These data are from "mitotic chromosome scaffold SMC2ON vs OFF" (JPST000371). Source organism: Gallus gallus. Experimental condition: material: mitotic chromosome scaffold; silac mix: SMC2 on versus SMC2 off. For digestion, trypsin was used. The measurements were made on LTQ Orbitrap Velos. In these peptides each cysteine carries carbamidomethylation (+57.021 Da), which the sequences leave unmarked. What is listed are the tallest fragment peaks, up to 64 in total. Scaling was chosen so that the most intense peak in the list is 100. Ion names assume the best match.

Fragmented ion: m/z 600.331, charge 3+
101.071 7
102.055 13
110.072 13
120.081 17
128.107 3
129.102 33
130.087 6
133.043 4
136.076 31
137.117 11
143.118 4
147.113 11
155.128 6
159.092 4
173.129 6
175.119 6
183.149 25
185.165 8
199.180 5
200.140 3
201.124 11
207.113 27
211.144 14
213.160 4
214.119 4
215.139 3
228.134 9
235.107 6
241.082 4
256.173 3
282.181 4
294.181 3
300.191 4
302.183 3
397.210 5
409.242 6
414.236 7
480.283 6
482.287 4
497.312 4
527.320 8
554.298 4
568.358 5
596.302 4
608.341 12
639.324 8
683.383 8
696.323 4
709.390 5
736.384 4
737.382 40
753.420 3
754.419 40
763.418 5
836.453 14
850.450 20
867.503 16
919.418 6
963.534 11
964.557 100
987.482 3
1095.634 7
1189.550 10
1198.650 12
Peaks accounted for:
ion	m/z
immonium Q	101.071
immonium E	102.055
y1-H2O	137.117
y1	155.128
b3	409.242
b4	480.283
b5	608.341
a6	709.390
b6	737.382
y6	763.418
b7	836.453
y7	850.450
y8	963.534
Likeliest peptide: R(+10.01)LEAQEVLSDEDK(+8.01)LK(+8.01)
P(correct): 99%
PTMs: a heavy SILAC label on R1, a heavy SILAC label on K13 and a heavy SILAC label on K15
Chemical formula: C57[13C]18H129N13[15N]8O28
Theoretical neutral mass: 1797.9683 Da
Share of listed intensity explained: 22%
Bond coverage: 8 of 14
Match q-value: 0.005
Source protein: Bromodomain adjacent to zinc finger domain 2A (BAZ2A, A0A8V1A3T5)
Order not fixed by the main ion series: R1-E3, D10-L14